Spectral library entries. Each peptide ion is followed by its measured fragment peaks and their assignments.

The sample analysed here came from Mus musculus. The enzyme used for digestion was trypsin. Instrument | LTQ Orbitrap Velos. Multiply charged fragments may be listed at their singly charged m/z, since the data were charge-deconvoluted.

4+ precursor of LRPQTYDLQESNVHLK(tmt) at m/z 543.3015
108.214 : 0.08, 120.290 : 0.08, 136.077 : 0.62 immonium Y, 192.000 : 0.07
226.120 : 0.09 internal PQ, 253.167 : 0.19 b2-NH3, 270.197 : 0.15 b2, 275.679 : 0.07
279.097 : 0.10, 289.678 : 0.12 b5-H2O^2, 298.683 : 0.13 b5^2, 313.714 : 0.15 y3^2
334.239 : 0.07, 366.218 : 0.08, 376.281 : 0.23 y1, 429.218 : 0.08 b7-NH3^2
437.728 : 0.16 b7^2, 468.809 : 0.08, 495.315 : 0.11 b4, 584.327 : 0.28
596.358 : 0.43 b5, 605.265 : 0.16 internal PQTYD, 626.422 : 0.21 y3, 667.975 : 0.07
748.935 : 0.13, 874.449 : 1.00 b7, 926.572 : 0.19 y6, 987.526 : 0.11 b8
999.484 : 0.07, 1037.607 : 0.13 y7-H2O, 1055.615 : 0.56 y7, 1165.657 : 0.31 y8-H2O
1183.675 : 0.40 y8, 1296.756 : 0.18 y9, 1345.573 : 0.08, 1411.786 : 0.44 y10
1574.863 : 0.14 y11, 1612.334 : 0.10, 1626.884 : 0.17, 1886.998 : 0.08
Match probability: 99%

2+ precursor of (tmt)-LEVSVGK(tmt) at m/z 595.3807
173.150 : 0.02, 175.157 : 0.04, 186.153 : 0.02, 188.160 : 0.06
229.168 : 0.02, 229.189 : 0.01, 230.170 : 0.64 cleaved tag, 277.175 : 0.01
315.260 : 0.12 a1, 343.255 : 0.19 b1, 376.276 : 0.08 y1, 390.736 : 0.05
433.297 : 0.23 y2, 444.302 : 0.08 a2, 472.298 : 0.38 b2, 526.765 : 0.01
532.365 : 0.11 y3, 543.371 : 0.06 a3, 571.366 : 0.16 b3, 586.374 : 0.03 precursor-H2O^2
618.414 : 0.01, 619.398 : 0.24 y4, 630.404 : 0.02 a4, 640.386 : 0.02 b4-H2O
658.399 : 0.22 b4, 718.467 : 0.16 y5, 729.473 : 0.02 a5, 739.452 : 0.03 b5-H2O
757.464 : 0.09 b5, 814.490 : 0.03 b6, 815.480 : 0.01, 829.490 : 0.02
832.503 : 0.05, 846.506 : 0.01, 847.511 : 0.18 y6, 960.592 : 0.09
1014.632 : 0.02, 1016.610 : 0.01, 1032.630 : 1.00, 1189.757 : 0.80 precursor
Match probability: 99%

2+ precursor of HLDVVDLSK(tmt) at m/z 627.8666
110.071 : 1.00 immonium H, 138.066 : 0.05, 178.134 : 0.11, 187.108 : 0.03 internal DV-CO
188.159 : 0.02, 201.125 : 0.02 internal LS, 206.130 : 0.03, 215.104 : 0.04 internal DV
223.156 : 0.61 a2, 229.118 : 0.05 internal LD, 230.171 : 0.18 cleaved tag, 251.151 : 0.40 b2
304.177 : 0.02, 314.172 : 0.02 internal DVV, 328.188 : 0.03 internal LDV, 330.270 : 0.01
348.167 : 0.19 b3-H2O, 366.178 : 0.26 b3, 371.196 : 0.01, 376.277 : 0.12 y1
429.199 : 0.01 internal DVVD, 437.251 : 0.08 a4, 463.309 : 0.19 y2, 465.246 : 0.07 b4
564.316 : 0.01 b5, 575.387 : 0.01, 576.393 : 0.22 y3, 679.342 : 0.02 b6
691.420 : 0.20 y4, 790.488 : 0.18 y5, 889.561 : 0.08 y6, 894.904 : 0.01
1004.587 : 0.21 y7, 1117.667 : 0.08 y8
Match probability: 99%